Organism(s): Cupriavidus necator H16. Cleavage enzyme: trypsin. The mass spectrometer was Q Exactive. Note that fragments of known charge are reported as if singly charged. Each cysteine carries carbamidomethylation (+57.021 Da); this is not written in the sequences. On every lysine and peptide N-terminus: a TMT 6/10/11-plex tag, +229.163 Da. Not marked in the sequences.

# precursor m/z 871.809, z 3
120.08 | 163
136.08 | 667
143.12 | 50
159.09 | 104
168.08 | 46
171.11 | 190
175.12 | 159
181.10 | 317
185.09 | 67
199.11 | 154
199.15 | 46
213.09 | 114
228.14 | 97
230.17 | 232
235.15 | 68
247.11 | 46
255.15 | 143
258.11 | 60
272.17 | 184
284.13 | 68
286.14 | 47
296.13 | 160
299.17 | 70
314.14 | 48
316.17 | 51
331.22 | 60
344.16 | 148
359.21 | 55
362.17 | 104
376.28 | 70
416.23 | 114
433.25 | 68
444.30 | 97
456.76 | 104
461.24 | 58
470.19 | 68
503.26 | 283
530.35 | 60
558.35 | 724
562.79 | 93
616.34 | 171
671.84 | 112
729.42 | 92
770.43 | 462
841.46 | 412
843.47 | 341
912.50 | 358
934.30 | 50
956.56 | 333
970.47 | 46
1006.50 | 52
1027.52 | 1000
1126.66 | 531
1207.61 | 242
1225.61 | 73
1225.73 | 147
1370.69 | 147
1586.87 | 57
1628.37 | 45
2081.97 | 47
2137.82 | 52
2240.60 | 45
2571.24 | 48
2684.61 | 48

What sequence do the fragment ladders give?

The neutral mass of the precursor (m/z 871.809, 3+) is 2612.405 Da.

y ladder, read from the C-terminal end, beginning with water plus a proton (19.018):
y1 175.12: +156.10 = R
y2 272.17: +97.05 = P
y3 359.21: +87.04 = S
y4 416.23: +57.02 = G
y5 503.26: +87.03 = S
y6 616.34: +113.08 = L/I
y7 729.42: +113.08 = L/I
y8 843.47: +114.05 = N
y9 956.56: +113.09 = L/I
y11 1126.66: +170.10 = a gap consistent with A + V, or G + L/I
y12 1225.73: +99.07 = V
MH+ - last y ion: 1387.68 = a stretch of undetermined residues

The b ladder begins at 1.007 (a proton) and is read from the N-terminus:
b1 331.22: +330.21 = T with the terminal +229.16
b2 444.30: +113.08 = L/I
b3 558.35: +114.05 = N
b5 770.43: +212.08 = a gap consistent with D + P
b6 841.46: +71.03 = A
b7 912.50: +71.04 = A
b8 1027.52: +115.02 = D

From b 1027.52, y 1225.73 and the neutral mass: 361.17 = a stretch of undetermined residues

So far the sequence reads TLN<212.08>AAD<361.17>V<170.10>LNLLSGSPR, with masses in place of the unread parts. Leu and Ile weigh the same, so both are written L.

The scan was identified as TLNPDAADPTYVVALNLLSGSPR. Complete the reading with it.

212.08: PD, 212.080 by calculation
361.17: PTY, 361.164 by calculation
170.10: VA, 170.106 by calculation
Its calculated mass is 2612.401 Da, and the precursor gives 2612.405.

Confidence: high, 99%
Assignments: Y immonium (136.08) | int VA-28 (143.12) | int VA (171.11) | y1 (175.12) | int PT-18 (181.10) | int SP (185.09) | int PT (199.11) | int VV (199.15) | int PD (213.09) | int LN (228.14) | whole tag (230.17) | y2-17 (255.15) | int DAA (258.11) | y2 (272.17) | int PDA (284.13) | int DPT-18 (296.13) | int ALN (299.17) | int DPT (314.14) | b1 (331.22) | int PTY-18 (344.16) | y3 (359.21) | int PTY (362.17) | y4 (416.23) | int YVVA (433.25) | b2 (444.30) | int PTYV (461.24) | int PDAAD (470.19) | y5 (503.26) | a3 (530.35) | b3 (558.35) | y6 (616.34) | y7 (729.42) | b5 (770.43) | b6 (841.46) | y8 (843.47) | b7 (912.50) | y9 (956.56) | b8 (1027.52) | y11 (1126.66) | b10-18 (1207.61) | y12 (1225.73) | b11-18 (1370.69)